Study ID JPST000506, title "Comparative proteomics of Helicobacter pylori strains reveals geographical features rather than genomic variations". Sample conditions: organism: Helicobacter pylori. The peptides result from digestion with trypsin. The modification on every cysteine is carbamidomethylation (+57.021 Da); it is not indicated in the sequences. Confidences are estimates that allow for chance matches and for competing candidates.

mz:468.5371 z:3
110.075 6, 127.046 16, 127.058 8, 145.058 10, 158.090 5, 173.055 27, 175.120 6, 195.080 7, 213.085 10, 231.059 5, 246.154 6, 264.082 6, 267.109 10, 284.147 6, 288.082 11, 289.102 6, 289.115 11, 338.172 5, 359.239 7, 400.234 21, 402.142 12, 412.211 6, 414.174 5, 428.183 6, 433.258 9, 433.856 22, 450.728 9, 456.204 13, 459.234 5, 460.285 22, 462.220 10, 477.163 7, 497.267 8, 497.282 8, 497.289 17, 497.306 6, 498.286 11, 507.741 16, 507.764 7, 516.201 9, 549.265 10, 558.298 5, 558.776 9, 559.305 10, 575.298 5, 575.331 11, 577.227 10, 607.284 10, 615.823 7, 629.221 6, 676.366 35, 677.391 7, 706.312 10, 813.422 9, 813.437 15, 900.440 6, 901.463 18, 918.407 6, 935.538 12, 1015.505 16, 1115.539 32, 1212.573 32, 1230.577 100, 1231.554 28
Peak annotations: y(1) +R 175.120, y(2) +A 246.154, y(3) +L 359.239, y(4) +T 460.285, y(6) +TD 676.366, y(7) +H 813.422, y(8) +S 900.440, y(8)(2+) 450.728, y(10)(2+) +TD 558.776, y(11) +D 1231.554, b(2) +GD 173.055, b(3) +D 288.082, y(1)-NH3 158.090, y(5)-NH3 558.298, y(11)-H2O(2+) 607.284
Rank 1: GDDTDSHTDTLAR (firm, 99%)
Mods: none
Chemical formula: C54H86N18O26
Calculated mass: 1402.5961 Da
Matched intensity: 24%
Backbone bonds with an ion: 9 of 12
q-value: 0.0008
Neutral mass: 1402.589 Da
Residues the ladder does not order: G1-D2, T4-D5, T8-D9